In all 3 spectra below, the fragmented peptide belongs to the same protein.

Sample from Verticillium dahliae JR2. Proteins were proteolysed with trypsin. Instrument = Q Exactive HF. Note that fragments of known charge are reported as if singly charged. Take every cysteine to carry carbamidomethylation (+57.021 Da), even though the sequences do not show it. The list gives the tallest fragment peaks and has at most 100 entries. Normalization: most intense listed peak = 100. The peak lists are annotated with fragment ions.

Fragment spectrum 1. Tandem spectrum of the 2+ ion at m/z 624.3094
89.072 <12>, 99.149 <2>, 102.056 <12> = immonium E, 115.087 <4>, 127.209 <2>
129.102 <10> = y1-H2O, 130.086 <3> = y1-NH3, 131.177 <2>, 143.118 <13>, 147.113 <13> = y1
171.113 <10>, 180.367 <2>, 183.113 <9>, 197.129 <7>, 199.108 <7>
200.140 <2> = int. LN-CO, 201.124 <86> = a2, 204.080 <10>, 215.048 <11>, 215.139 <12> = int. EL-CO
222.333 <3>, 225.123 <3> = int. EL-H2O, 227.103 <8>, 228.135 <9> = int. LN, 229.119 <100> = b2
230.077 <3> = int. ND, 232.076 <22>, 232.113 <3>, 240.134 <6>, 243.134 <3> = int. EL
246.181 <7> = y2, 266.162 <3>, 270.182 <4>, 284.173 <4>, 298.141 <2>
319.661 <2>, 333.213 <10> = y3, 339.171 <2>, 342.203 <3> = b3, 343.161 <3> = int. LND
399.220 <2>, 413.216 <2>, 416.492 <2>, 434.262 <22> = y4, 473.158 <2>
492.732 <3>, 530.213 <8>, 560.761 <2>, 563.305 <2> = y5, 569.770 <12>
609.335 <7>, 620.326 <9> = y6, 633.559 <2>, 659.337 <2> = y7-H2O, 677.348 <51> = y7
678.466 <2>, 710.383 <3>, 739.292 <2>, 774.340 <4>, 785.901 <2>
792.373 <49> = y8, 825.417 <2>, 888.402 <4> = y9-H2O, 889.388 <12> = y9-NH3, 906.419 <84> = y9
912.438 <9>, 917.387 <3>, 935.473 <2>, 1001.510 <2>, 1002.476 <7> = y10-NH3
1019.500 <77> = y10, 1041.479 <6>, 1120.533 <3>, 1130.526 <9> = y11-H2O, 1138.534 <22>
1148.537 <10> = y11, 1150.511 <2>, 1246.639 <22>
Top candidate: VELNDGGETSVK
Chance of being right: 99%
Not ruled out: none found

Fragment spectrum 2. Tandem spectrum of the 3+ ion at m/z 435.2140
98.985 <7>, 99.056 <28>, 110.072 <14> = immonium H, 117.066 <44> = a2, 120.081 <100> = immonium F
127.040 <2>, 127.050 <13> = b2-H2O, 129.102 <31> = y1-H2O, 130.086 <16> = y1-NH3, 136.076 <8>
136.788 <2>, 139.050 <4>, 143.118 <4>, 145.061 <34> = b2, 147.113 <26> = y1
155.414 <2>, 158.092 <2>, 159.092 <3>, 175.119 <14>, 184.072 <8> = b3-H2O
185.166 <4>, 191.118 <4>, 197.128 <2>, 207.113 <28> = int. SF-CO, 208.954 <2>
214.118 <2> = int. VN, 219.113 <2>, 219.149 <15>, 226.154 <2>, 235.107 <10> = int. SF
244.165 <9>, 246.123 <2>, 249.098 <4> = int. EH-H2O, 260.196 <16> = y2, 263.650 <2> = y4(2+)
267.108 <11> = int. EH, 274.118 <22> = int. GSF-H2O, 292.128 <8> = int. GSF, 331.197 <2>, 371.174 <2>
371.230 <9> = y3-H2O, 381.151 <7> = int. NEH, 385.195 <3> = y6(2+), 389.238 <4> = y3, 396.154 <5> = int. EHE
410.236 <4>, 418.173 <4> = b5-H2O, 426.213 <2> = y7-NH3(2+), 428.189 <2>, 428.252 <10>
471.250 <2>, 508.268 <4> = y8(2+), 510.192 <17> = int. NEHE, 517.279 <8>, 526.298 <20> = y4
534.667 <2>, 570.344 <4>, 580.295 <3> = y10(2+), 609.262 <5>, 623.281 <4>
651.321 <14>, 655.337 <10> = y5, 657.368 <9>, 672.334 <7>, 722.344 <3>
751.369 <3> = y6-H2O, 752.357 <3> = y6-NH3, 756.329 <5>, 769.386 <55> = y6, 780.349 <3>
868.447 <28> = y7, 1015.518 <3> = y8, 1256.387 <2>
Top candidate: GSGSFVNEHEIK
Chance of being right: 99%
Not ruled out: none found

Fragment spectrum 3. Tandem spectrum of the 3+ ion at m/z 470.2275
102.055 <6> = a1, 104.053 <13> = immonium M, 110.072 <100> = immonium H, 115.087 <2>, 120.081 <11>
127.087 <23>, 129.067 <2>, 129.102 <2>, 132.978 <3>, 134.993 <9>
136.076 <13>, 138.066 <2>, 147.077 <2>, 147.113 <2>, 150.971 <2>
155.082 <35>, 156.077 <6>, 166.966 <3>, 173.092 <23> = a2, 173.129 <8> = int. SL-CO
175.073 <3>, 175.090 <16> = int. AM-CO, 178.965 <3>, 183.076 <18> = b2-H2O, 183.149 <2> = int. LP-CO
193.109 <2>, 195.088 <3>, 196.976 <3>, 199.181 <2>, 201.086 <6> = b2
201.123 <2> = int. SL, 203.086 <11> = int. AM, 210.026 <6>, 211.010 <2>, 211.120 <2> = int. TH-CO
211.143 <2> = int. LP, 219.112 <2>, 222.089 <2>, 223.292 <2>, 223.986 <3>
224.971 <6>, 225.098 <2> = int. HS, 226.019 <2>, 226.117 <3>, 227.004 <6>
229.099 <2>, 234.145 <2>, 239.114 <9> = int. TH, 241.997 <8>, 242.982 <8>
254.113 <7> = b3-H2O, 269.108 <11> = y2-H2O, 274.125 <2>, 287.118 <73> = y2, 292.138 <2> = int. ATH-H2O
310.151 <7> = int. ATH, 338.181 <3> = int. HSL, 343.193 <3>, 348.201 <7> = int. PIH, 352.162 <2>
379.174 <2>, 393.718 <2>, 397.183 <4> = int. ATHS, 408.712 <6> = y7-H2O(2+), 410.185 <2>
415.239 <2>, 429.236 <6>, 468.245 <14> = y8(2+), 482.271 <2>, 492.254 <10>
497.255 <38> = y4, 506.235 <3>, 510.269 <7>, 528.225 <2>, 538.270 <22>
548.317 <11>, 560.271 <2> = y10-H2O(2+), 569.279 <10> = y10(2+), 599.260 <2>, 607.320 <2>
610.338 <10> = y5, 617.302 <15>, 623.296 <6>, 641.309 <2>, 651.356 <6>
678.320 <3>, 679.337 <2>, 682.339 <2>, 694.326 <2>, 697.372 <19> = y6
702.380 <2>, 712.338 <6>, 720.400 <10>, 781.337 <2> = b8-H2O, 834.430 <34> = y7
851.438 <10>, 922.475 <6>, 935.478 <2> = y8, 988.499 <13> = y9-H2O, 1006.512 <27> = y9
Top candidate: EAAMATHSLPIHM
Chance of being right: 99%
Not ruled out: none found

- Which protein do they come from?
  Dihydrolipoyl dehydrogenase (BJF96_g10033, A0A2J8D0L6).

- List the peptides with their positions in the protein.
  GSGSFVNEHEIK (153-164), VELNDGGETSVK (165-176), EAAMATHSLPIHM (496-508).

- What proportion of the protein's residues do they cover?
  Residue count: 37 covered of 508 total (7%).